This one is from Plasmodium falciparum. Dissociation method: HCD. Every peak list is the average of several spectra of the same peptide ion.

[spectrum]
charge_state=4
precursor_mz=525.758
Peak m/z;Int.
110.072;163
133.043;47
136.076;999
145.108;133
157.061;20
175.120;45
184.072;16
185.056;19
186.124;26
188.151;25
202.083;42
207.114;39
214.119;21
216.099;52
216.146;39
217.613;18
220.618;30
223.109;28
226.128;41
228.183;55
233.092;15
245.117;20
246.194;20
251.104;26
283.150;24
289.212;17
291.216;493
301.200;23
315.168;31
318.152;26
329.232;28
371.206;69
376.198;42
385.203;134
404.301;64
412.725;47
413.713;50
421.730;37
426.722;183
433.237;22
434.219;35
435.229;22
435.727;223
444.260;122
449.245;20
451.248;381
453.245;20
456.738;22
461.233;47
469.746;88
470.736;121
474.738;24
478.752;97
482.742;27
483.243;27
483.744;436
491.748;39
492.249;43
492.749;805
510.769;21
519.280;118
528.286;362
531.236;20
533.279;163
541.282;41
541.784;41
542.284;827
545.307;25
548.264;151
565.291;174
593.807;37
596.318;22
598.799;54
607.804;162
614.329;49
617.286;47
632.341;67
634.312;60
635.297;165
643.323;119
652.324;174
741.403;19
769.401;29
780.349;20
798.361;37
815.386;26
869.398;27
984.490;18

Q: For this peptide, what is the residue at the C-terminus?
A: Lysine (K).

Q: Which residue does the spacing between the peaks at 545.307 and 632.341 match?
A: The gap comes to 87.034. The residue that fits is serine (S), residue mass 87.032.

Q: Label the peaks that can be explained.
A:
291.216 → y1+
451.248 → y2+
226.128 → y2++
565.291 → y3+
283.150 → y3++
652.324 → y4+
815.386 → y5+
216.146 → b1+
329.232 → b2+
444.260 → b3+
545.307 → b4+
632.341 → b5+
769.401 → b6+
385.203 → b6++
435.727 → b7++
984.490 → b8+
492.749 → b8++
542.284 → b9++
607.804 → b10++
643.323 → b11++
433.237 → y2-H2O+
434.219 → y2-NH3+
217.613 → y2-NH3++
548.264 → y3-NH3+
634.312 → y4-H2O+
635.297 → y4-NH3+
318.152 → y4-NH3++
798.361 → y5-NH3+
869.398 → y6-NH3+
614.329 → b5-H2O+
376.198 → b6-H2O++
426.722 → b7-H2O++
483.744 → b8-H2O++
533.279 → b9-H2O++
598.799 → b10-H2O++
188.151 → a1+
741.403 → a6+
184.072 → internal SN-H2O
186.124 → internal NV-CO
202.083 → internal SN
214.119 → internal NV
216.099 → internal TN
223.109 → internal YS-CO
233.092 → internal YS-H2O
251.104 → internal YS
315.168 → internal TNV
110.072 → Imm-H
133.043 → Imm-C(cam)
136.076 → Imm-Y
145.108 → cleaved tag
435.229 → y2-NH3+ 13C

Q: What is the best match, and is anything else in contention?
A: [iTRAQ4plex]-ALDTSHTNVMAYSNC[Carbamidomethyl]K[iTRAQ4plex]
Probability correct: 0.99